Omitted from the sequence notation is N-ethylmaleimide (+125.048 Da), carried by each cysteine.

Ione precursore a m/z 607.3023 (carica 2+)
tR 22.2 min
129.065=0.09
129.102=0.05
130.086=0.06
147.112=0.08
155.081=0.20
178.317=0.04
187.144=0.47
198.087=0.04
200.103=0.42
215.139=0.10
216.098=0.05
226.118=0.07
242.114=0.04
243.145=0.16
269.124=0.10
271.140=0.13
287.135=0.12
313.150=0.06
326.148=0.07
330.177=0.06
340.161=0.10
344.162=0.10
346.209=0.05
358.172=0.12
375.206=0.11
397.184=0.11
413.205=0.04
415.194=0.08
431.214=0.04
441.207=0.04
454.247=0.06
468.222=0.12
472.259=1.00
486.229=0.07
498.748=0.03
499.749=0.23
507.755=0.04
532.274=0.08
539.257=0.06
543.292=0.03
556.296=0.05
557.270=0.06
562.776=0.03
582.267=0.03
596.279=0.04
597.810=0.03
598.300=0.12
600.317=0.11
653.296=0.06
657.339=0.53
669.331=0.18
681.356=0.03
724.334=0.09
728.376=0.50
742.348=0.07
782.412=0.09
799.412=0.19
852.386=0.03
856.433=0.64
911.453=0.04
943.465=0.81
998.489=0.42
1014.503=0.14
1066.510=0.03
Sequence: AGAASGAAGGAPPMK - 99%
Modified residues: none; Formula: C50H84N16O17S; Theoretical neutral mass: 1212.5921 Da; Mass error: -1.7 ppm; Matched intensity: 72%; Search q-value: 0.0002; Protein: RNA pol II accessory factor, Cdc73 family-domain containing protein (FGENESH: predicted gene_15.227, A0A0K3CRG5); Position in protein: 146-160; Species: Rhodotorula toruloides; Observed mass: 1212.590 Da; Residues whose order the peaks leave open: A1-G2, P13-M14
Assigned peaks:
- b2, 129.07
- y1-H2O, 129.10
- y1-NH3, 130.09
- y1, 147.11
- int ASG-H2O, 198.09
- b3, 200.10
- int ASG, 216.10
- int GAP, 226.12
- a4, 243.15
- b4, 271.14
- int GAAS, 287.14
- a5, 330.18
- b5-H2O, 340.16
- b5, 358.17
- y3, 375.21
- b6-H2O, 397.18
- b6, 415.19
- y4-H2O, 454.25
- b7-H2O, 468.22
- y4, 472.26
- b7, 486.23
- y12-H2O^2, 498.75
- y12^2, 507.76
- b8-H2O, 539.26
- y5, 543.29
- b8, 557.27
- y14-H2O^2, 562.78
- b9-H2O, 596.28
- parent-H2O^2, 598.30
- y6, 600.32
- b10-H2O, 653.30
- y7, 657.34
- b11-H2O, 724.33
- y8, 728.38
- b11, 742.35
- y9, 799.41
- y10, 856.43
- y11, 943.47
- y12, 1014.50
Further peaks fit a co-eluting peptide: TISEIHADAQK, charge 2, m/z 606.81; its peaks: b2 215.14, y3 346.21, b4 431.21, y5 532.27, y6 669.33, b6 681.36, y7 782.41, y8 911.45, y9 998.49, b10 1066.51

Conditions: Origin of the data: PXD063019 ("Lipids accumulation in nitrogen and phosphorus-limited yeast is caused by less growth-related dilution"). The study covers Yarrowia lipolytica and Rhodotorula toruloides. Conditions of this sample: strain: IFO0880; material: cells; method: label-free data-dependent acquisition, Orbitrap Fusion Lumos. Protease used: trypsin. Fragmentation: HCD.